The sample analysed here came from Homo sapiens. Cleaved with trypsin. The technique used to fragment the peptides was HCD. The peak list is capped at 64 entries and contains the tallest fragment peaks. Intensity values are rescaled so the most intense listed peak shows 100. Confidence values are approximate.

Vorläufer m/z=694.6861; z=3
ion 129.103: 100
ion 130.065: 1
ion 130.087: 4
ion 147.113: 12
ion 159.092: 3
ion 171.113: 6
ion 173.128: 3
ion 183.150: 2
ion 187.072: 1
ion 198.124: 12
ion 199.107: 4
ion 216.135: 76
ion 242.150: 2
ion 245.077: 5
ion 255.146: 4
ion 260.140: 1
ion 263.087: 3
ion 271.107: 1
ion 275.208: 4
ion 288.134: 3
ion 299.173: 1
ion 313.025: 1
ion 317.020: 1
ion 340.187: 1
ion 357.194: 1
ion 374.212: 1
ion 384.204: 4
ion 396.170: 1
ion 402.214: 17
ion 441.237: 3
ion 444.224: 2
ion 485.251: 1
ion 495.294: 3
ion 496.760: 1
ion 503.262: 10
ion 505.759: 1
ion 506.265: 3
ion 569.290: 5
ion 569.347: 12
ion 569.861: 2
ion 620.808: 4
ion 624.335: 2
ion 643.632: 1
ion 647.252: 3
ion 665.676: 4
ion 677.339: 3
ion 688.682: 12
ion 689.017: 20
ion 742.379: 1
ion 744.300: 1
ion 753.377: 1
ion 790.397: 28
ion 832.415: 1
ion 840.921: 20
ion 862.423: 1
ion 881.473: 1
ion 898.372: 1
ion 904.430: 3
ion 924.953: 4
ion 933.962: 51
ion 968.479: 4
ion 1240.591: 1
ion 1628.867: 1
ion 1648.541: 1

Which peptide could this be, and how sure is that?
SKWTPLETQ(deam)EKEEGYKK
Assignment confidence: 0.99

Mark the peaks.
ion	m/z
y(1)-H2O	129.10
y(1)-NH3	130.09
y(1)	147.11
imm(W)	159.09
int(EG)	187.07
b(2)-H2O	198.12
b(2)-NH3	199.11
b(2)	216.14
int(WT-CO)	260.14
y(2)	275.21
int(WT)	288.13
int(PLE)	340.19
b(3)-H2O	384.20
b(3)	402.21
y(7)++	441.24
b(4)-H2O	485.25
y(4)	495.29
y(8)-H2O++	496.76
b(4)	503.26
y(8)++	505.76
y(10)++	620.81
y(5)	624.34
y(16)+++	665.68
parent-H2O+++	688.68
parent-NH3+++	689.02
y(6)	753.38
y(13)++	790.40
y(14)-NH3++	832.42
y(14)++	840.92
y(7)	881.47
b(15)++	904.43
y(15)-H2O++	924.95
y(15)++	933.96
b(16)++	968.48